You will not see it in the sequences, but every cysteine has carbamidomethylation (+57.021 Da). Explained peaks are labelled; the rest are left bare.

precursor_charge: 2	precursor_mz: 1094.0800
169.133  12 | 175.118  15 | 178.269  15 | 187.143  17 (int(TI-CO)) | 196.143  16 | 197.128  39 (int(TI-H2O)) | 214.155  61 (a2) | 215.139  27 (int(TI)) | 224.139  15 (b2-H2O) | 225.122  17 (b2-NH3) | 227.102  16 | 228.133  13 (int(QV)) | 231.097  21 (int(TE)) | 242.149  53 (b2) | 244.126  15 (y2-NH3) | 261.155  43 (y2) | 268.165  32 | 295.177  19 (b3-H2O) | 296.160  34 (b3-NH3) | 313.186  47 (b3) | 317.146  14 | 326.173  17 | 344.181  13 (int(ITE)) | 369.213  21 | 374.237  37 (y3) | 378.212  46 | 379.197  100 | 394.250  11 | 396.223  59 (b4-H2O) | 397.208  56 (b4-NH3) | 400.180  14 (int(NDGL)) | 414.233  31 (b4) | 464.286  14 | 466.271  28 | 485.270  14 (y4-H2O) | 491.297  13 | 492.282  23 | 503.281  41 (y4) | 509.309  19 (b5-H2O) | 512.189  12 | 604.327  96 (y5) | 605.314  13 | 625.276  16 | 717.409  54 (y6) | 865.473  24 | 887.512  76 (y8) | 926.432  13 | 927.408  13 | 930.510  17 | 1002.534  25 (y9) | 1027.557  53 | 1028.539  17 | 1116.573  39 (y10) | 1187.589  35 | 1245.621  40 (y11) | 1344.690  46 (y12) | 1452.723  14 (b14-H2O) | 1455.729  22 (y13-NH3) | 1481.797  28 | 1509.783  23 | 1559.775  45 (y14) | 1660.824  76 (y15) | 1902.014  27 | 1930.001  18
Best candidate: QLATITSQVENDGLITELNK
Estimated confidence: 99%
Chemical formula: C93H159N25O35
Calculated mass: 2186.1430 Da
Mass error: +1.1 ppm
Order taken from the database: Q1-L2, S7-Q8, G13-L14, N19-K20

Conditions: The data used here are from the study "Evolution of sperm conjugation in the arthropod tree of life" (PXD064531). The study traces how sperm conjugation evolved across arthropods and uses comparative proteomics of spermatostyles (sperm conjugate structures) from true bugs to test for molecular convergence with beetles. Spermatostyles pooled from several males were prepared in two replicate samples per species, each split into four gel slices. Sample conditions: organism: Cuerna striata; material: spermatostyles (pooled from several males); extract: SDS-PAGE gel slice, in-gel tryptic digest; fraction: gel slice 4. Digested with trypsin. Tandem mass spectra were obtained on Orbitrap Fusion Lumos.